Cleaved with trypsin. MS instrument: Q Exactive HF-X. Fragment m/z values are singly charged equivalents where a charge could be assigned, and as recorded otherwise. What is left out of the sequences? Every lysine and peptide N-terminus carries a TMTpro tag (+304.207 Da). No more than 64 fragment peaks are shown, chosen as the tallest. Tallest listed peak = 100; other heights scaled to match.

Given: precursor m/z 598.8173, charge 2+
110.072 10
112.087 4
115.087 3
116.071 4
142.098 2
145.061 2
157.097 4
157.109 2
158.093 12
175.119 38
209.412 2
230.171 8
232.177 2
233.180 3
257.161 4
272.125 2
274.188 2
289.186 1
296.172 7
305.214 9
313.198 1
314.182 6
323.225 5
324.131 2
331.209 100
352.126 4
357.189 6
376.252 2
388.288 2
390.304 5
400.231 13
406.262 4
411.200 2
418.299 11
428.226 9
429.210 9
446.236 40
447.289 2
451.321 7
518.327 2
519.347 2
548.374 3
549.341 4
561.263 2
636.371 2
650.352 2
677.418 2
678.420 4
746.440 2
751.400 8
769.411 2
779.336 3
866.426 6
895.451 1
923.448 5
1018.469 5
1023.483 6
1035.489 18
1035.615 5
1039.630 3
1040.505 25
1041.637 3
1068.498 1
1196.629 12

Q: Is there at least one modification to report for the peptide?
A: Yes, deamidation on N5.

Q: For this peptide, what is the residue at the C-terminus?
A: It is arginine (R).

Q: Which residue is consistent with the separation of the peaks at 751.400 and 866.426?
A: It works out to 115.026, which fits asparagine (N) with deamidation (residue mass 115.027).

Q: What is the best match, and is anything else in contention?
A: LMSDN[Deamidated]GVR
Reliability: 0.99
Could also be: n/a

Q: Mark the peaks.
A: y(1) 175.119, y(2) 274.188, y(3) 331.209, y(4) 446.236, y(5) 561.263, y(7) 779.336, b(1) 418.299, b(2) 549.341, b(3) 636.371, b(4) 751.400, b(5) 866.426, b(6) 923.448, y(1)-H2O 157.109, y(1)-NH3 158.093, y(2)-NH3 257.161, y(3)-H2O 313.198, y(3)-NH3 314.182, y(4)-H2O 428.226, y(4)-NH3 429.210, a(1) 390.304, a(6) 895.451, precursor 1196.629, internal-GV 157.097, internal-N[Deamidated]GV 272.125, imm(R-NH3) 112.087, cleaved tag 305.214

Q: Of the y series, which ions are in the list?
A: y1, y2, y3, y4, y5 and y7.

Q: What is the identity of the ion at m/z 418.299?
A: The annotation at m/z 418.299 is b(1), which stands for the first residue (L), charge 1+.